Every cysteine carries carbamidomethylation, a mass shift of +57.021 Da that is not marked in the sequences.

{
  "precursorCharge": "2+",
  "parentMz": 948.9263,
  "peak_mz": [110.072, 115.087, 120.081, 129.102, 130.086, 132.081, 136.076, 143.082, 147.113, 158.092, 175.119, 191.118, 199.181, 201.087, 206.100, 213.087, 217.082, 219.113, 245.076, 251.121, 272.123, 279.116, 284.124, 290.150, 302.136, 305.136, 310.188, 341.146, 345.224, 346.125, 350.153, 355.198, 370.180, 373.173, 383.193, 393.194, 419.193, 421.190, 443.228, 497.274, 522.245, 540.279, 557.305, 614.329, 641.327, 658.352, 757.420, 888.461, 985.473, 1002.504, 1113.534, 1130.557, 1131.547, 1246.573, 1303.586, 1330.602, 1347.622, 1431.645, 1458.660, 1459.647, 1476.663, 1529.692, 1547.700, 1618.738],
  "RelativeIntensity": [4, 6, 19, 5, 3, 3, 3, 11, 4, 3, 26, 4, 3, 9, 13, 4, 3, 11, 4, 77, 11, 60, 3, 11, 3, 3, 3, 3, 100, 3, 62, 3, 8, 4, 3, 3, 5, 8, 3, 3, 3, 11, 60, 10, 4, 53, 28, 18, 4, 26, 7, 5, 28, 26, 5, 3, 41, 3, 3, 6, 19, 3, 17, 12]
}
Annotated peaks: 345.224 is y3+; 251.121 is a2+; 350.153 is b3+; 557.305 is y5+; 279.116 is b2+; 658.352 is y6+; 1347.622 is y12+; 757.420 is y7+; 1131.547 is y10+; 1002.504 is y9+; 175.119 is y1+; 1246.573 is y11+; 1476.663 is y13+; 120.081 is imm(F); 888.461 is y8+; 1547.700 is y14+; 1618.738 is y15+; 540.279 is y5-NH3+; 290.150 is FAA internal; 143.082 is AA internal; 272.123 is AAE internal; 219.113 is FA internal; 201.087 is AE internal; 421.190 is b4+; 1113.534 is y10-H2O+; 115.087 is AA-CO internal; 1459.647 is y13-NH3+; 419.193 is FAAE internal; 213.087 is PD internal; 191.118 is FA-CO internal; 641.327 is y6-NH3+; 985.473 is y9-NH3+; 373.173 is AAET internal; 245.076 is DE internal; 158.092 is y1-NH3+; 393.194 is a4+; 217.082 is TD internal; 1330.602 is y12-NH3+; 1529.692 is y14-H2O+; 302.136 is AET internal; 284.124 is AET-H2O internal; 383.193 is PDGL internal; 1458.660 is y13-H2O+; 346.125 is ETD internal; 443.228 is y4-NH3+
Candidate sequences:
1) MFAAETDENMVTPDGLR [99%]
Modified residues: none
Molecular formula: C79H125N21O29S2
Matched intensity: 91%
Backbone bonds with an ion: 13 of 16
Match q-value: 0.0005
Precursor neutral mass: 1895.838 Da
Residues whose order the peaks leave open: M1-F2, P13-D14, G15-L16

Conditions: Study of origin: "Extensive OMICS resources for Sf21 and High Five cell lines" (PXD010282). The study covers Spodoptera frugiperda and Trichoplusia ni. Recorded for this sample: strain: Sf21; material: cells; extract: tryptic peptides, high pH reversed-phase prefractionated; method: MaxQuant Andromeda peak list, HCD FTMS. Peptides were produced with trypsin as the protease. Processing: isotope clusters collapsed and converted to charge 1; other peaks left as measured.